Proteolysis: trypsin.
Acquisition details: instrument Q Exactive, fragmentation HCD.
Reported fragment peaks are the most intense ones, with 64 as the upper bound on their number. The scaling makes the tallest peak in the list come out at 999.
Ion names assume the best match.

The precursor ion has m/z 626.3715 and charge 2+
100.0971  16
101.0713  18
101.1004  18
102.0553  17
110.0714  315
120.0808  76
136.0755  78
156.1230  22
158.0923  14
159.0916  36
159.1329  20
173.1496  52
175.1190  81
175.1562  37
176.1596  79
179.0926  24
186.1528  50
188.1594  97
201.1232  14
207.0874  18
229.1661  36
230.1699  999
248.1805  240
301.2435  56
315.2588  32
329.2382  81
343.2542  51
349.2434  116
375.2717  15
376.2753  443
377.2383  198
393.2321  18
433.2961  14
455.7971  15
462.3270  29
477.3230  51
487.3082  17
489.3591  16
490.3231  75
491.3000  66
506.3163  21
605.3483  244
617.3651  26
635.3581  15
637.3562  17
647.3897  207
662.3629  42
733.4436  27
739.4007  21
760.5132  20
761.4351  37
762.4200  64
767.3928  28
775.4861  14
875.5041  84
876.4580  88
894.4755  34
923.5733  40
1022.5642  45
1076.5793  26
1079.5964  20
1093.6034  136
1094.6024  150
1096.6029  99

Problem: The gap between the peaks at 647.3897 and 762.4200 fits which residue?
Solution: The gap comes to 115.0303. The residue that fits is aspartate (D), residue mass 115.0269.

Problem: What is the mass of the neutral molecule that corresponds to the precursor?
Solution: 1250.728 Da [(m/z − 1.00728) × 2].

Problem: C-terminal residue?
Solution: Lysine, i.e. K.

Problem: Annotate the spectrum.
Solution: 376.28 [y1], 491.30 [y2], 647.39 [y4], 762.42 [y5], 875.50 [y6], 377.24 [b1], 490.32 [b2], 605.35 [b3], 662.36 [b4], 761.44 [b5], 876.46 [b6], 349.24 [a1], 462.33 [a2], 733.44 [a5], 617.37 [precursor-H2O++], 120.08 [imm F], 230.17 [whole tag]

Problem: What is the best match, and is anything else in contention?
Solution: [+229.1629]-FLDGVDK[+229.1629]
Estimated probability: 99%

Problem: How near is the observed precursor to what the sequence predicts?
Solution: Taking 626.3711 as the calculated m/z, the error equals +0.6 ppm.

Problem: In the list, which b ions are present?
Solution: b1, b2, b3, b4, b5 and b6.